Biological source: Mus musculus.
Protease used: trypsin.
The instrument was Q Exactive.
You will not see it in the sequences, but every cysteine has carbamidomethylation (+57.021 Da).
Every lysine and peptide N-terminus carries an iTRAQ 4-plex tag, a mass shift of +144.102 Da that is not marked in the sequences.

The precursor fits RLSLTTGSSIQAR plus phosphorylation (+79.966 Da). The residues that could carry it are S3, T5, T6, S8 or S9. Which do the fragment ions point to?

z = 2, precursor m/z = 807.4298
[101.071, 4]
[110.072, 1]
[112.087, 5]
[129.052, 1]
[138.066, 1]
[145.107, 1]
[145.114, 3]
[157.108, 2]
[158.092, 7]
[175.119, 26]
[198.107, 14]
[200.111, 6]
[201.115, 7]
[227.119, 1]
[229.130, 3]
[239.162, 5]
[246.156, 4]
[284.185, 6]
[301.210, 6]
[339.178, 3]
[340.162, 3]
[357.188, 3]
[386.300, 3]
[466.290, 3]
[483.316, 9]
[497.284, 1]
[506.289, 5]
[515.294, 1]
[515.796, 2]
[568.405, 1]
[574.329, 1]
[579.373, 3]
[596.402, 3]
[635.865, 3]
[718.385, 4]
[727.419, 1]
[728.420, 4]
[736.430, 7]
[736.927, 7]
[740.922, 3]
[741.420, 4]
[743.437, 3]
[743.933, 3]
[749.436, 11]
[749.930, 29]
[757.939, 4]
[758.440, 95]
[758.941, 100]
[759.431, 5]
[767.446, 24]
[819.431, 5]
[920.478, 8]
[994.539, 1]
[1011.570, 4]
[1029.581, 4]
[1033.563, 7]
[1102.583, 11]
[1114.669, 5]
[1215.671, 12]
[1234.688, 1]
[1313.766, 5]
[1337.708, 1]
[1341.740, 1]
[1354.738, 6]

The observation of y9 at 920.478 and y10 at 1033.563 is consistent with S3 and inconsistent with T5. The fragment evidence, y8 at 819.431, y9 at 920.478 and y10 at 1033.563, agrees with S3 but not with T6. The modification must be on S3, not on S8, to fit y8 at 819.431, y9 at 920.478 and y10 at 1033.563. The location is S3: RLS(+79.97)LTTGSSIQAR.

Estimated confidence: very strong, 99%
Peak identities:
ion	m/z
imm(Q)	101.07
imm(R-17)	112.09
cleaved tag	145.11
y1-18	157.11
y1-17	158.09
y1	175.12
y2-17	229.13
y2	246.16
b1	301.21
y3-17	357.19
a2	386.30
b3-98	483.32
b9-98^2	515.29
b9-98^2 M+1	515.80
y5	574.33
b4-98	596.40
b11-98^2	635.87
y7	718.39
prec-98^2	758.44
prec-98^2 M+1	758.94
y8	819.43
y9	920.48
b9-98	1029.58
y10	1033.56
y11-98	1102.58
y12-98	1215.67